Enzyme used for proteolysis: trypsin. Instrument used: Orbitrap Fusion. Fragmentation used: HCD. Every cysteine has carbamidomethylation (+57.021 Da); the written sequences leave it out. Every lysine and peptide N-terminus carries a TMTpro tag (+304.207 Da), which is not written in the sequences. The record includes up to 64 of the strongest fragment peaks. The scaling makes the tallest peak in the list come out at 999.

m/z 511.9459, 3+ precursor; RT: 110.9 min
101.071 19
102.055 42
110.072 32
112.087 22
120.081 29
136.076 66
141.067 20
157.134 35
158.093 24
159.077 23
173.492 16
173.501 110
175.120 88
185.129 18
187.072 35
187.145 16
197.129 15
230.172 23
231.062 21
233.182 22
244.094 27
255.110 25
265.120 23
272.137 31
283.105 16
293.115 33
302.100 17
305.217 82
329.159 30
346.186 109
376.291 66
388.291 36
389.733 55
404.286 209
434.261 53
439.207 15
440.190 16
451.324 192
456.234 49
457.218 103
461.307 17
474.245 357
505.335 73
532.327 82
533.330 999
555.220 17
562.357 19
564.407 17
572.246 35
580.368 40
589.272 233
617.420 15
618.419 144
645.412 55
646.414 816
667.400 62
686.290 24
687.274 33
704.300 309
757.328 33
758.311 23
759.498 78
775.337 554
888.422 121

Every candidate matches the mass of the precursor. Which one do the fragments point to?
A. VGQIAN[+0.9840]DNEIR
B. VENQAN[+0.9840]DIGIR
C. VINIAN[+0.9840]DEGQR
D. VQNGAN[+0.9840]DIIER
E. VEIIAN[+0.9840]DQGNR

E.

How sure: firm
What each peak is:
m/z 101.071: imm(Q)
m/z 102.055: imm(E)
m/z 112.087: imm(R-NH3)
m/z 157.134: internal-IA-CO
m/z 158.093: y1-NH3
m/z 159.077: internal-AN[+0.9840]-CO
m/z 175.120: y1
m/z 185.129: internal-IA
m/z 187.072: internal-AN[+0.9840]
m/z 231.062: internal-N[+0.9840]D
m/z 244.094: internal-DQ
m/z 272.137: y2-NH3
m/z 302.100: internal-AN[+0.9840]D
m/z 305.217: intact tag
m/z 329.159: y3-NH3
m/z 346.186: y3
m/z 376.291: a1
m/z 404.286: b1
m/z 456.234: y4-H2O
m/z 457.218: y4-NH3
m/z 474.245: y4
m/z 505.335: a2
m/z 533.330: b2
m/z 572.246: y5-NH3
m/z 589.272: y5
m/z 618.419: a3
m/z 646.414: b3
m/z 686.290: y6-H2O
m/z 687.274: y6-NH3
m/z 704.300: y6
m/z 757.328: y7-H2O
m/z 758.311: y7-NH3
m/z 759.498: b4
m/z 775.337: y7
m/z 888.422: y8